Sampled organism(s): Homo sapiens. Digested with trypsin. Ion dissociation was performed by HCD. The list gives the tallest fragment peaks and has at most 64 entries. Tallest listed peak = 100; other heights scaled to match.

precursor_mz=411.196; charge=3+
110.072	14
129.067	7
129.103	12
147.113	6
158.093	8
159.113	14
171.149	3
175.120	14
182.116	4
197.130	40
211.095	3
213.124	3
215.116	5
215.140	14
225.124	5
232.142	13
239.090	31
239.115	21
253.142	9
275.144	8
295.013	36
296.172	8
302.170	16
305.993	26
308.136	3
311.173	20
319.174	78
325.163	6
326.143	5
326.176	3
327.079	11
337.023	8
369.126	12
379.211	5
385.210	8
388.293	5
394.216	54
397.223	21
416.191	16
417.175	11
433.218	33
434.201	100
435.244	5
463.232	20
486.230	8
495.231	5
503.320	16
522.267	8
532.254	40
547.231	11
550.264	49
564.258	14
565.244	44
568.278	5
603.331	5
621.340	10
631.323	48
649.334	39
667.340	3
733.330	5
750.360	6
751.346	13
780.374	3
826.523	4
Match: EITHSVMDSGR
Confidence: 99%
Mods: none
Bonds covered: 8 of 10
Protein match: Protein DDI1 homolog 1 (DDI1, Q8WTU0)
Residues: 383-393
Species: Homo sapiens
Precursor neutral mass: 1230.566 Da
Residues whose order the peaks leave open: E1-I2, T3-H4
Ion assignments: 175.120 y1, 232.142 y2, 319.174 y3, 434.201 y4, 565.244 y5, 751.346 y7, 495.231 y9(2+), 568.278 b5, 667.340 b6, 158.093 y1-NH3, 215.116 y2-NH3, 416.191 y4-H2O, 417.175 y4-NH3, 547.231 y5-H2O, 733.330 y7-H2O, 486.230 y9-H2O(2+), 225.124 b2-H2O, 326.176 b3-H2O, 463.232 b4-H2O, 550.264 b5-H2O, 649.334 b6-H2O, 780.374 b7-H2O, 215.140 a2, 239.115 internal TH, 110.072 Imm-H